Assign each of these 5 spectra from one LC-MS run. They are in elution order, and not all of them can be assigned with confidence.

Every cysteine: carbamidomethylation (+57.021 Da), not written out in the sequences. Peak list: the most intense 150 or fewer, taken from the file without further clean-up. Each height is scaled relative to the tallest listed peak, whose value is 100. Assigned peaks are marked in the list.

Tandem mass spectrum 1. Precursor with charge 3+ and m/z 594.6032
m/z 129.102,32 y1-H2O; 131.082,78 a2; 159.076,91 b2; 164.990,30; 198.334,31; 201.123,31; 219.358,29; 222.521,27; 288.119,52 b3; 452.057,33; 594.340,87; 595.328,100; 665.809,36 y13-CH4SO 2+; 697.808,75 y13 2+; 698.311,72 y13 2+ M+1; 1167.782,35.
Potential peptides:
1. SAEVPAEASM[Oxidation]KDGEESK with an M+1 precursor (confidence 60%)

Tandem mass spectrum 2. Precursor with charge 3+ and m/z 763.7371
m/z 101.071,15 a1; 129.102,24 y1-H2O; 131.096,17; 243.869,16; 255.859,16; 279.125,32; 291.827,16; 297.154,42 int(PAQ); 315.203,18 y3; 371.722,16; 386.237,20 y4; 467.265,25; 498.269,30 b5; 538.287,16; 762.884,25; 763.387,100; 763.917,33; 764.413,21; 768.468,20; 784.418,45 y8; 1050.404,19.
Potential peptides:
1. QAQGIPAVAPAQAAETPVSDAPAK with an M+1 precursor (confidence 60%)

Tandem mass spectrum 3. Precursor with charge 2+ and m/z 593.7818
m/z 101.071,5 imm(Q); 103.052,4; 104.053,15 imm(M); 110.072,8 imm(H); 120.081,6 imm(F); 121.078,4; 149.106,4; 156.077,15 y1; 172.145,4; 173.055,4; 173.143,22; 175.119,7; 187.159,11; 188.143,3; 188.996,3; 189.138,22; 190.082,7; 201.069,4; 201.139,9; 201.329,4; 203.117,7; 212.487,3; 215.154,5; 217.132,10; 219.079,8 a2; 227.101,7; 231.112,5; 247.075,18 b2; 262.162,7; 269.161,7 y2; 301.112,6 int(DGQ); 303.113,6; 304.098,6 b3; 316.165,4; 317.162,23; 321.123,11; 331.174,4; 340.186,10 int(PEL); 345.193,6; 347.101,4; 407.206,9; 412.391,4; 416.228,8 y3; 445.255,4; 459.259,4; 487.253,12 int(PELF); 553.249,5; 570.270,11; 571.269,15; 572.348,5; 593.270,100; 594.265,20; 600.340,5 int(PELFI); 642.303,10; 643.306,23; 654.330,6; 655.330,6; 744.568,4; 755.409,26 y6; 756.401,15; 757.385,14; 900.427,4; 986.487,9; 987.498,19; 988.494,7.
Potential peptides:
1. MDGQPELFIH (confidence 99%)
Formula: C53H79N13O16S

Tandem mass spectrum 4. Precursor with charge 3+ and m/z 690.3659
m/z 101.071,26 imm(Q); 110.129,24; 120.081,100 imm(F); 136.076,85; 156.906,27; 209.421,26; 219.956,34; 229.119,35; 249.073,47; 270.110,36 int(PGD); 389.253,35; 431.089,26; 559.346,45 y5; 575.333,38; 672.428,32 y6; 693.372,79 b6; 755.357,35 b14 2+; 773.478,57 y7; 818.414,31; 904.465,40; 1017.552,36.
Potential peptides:
1. DPQRPVPGDEGFTIGELLK with an M+1 precursor (confidence 60%)

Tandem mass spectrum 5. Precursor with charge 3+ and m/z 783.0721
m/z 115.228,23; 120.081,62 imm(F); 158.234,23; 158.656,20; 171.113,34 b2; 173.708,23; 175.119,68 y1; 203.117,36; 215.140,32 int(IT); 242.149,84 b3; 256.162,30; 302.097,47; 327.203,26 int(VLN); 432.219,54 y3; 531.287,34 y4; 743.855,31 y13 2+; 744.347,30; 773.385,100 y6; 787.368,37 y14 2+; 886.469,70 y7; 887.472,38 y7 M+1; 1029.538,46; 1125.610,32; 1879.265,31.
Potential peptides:
1. GLAITFVASPSDSDVLNQVQER with an M+1 precursor (confidence 90%)
Formula: C101H164N28O36

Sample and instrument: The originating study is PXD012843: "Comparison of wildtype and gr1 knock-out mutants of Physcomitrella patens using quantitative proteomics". The sample analysed here came from Physcomitrium patens. 15N metabolic labelling of protonema, mill homogenisation, SDS extraction, FASP tryptic digestion; nanoLC C18 50 cm gradient on Q Exactive Plus, positive mode, top-12 HCD data-dependent acquisition. Recorded for this sample: material: protonema; treatment: high light; time: 1 h; mixed genotypes: wild type background (plastid roGFP2 sensor line) and gr1 knockout. Proteins were proteolysed with trypsin. MS/MS fragmentation: HCD.